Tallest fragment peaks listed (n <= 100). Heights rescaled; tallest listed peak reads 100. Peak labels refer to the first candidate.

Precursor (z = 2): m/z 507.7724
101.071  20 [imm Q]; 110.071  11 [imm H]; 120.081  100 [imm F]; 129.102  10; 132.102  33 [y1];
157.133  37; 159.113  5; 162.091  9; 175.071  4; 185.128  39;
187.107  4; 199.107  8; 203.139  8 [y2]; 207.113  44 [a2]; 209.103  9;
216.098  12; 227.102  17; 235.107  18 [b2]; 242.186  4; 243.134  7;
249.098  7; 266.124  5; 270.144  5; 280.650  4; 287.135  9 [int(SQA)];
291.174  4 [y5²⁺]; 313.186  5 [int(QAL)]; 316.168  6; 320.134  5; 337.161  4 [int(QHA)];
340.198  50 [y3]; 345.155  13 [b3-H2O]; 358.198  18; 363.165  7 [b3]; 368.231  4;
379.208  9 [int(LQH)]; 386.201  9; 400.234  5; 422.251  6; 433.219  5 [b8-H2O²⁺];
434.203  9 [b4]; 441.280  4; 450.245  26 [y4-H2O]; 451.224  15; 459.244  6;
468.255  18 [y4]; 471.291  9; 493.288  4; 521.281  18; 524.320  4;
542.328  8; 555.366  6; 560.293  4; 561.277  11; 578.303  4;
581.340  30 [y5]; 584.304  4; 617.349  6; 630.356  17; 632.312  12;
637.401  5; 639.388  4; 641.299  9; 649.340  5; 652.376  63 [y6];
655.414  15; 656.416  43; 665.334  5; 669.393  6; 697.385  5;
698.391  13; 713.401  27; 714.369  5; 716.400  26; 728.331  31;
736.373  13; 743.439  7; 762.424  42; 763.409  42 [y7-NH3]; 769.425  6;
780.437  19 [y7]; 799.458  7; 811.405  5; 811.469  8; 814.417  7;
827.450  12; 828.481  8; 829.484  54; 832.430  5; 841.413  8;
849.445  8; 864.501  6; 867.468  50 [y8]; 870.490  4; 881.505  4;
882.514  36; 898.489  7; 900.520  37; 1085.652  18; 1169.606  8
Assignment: FSQALQHAL - 99%
Modifications: none; Precursor error: +0.8 ppm; Share of listed intensity explained: 40%; Organism: Homo sapiens; Measured neutral mass: 1013.530 Da; Order not shown by the fragments: none
Looks chimeric with: IAIKQTPEL, 2+, precursor 506.81. Ions: b2 185.128, y3 358.198, y4 459.244, b6 655.414, y7 828.481, b8 881.505

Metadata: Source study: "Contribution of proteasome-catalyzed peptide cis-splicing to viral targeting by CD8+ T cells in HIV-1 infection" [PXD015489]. The sample is from Homo sapiens. Sample conditions: strain: CD4.221 HLA-C*03:03 transfectant; material: B cell line cells; treatment: HIV-1 NL4-3 infection; extract: HLA class I-bound peptides (W6/32 immunoprecipitation). Enzyme: none (no digestion step). Instrument for these spectra: Orbitrap Fusion Lumos.